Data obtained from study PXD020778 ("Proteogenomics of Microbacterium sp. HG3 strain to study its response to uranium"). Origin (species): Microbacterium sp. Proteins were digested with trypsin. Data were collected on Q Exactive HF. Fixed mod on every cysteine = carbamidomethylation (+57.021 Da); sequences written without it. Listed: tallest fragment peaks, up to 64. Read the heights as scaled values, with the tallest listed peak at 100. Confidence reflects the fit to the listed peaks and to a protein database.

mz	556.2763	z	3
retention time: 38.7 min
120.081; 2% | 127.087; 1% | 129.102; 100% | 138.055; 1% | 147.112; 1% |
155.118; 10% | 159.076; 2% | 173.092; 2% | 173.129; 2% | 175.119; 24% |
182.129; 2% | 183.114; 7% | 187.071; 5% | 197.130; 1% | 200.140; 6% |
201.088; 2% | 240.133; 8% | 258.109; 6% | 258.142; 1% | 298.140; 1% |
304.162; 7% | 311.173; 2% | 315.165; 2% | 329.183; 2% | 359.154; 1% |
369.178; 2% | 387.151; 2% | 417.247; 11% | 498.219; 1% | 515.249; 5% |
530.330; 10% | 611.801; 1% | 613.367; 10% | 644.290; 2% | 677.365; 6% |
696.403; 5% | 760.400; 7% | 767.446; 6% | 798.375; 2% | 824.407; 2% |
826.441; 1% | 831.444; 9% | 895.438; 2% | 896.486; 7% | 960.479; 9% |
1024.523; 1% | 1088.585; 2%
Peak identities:
175.119  y1
304.162  y2
417.247  y3
530.330  y4
677.365  y5
824.407  y6
895.438  y7
200.140  b2
315.165  b3
515.249  b5
613.367  y5-CH4SO
760.400  y6-CH4SO
831.444  y7-CH4SO
960.479  y8-CH4SO
1088.585  y9-CH4SO
182.129  b2-H2O
183.114  b2-NH3
298.140  b3-NH3
369.178  b4-NH3
498.219  b5-NH3
258.109  internal-ADA
311.173  internal-AEK-H2O
329.183  internal-AEK
387.151  internal-ADAE
Peptide matches:
1. KADAEKEAM[+15.9949]M[+15.9949]LLER	99%
PTMs: oxidation on M9 and oxidation on M10; Formula: C68H119N19O25S2; Matched intensity: 45%; Cleavages seen: 10 of 13; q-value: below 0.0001; Source protein: Amino acid ABC transporter ATP-binding protein (NMQ05_06630, A0ACD4BBJ2); Position in protein: 116-129; Order not shown by the fragments: K1-A2, A4-E5, K6-E7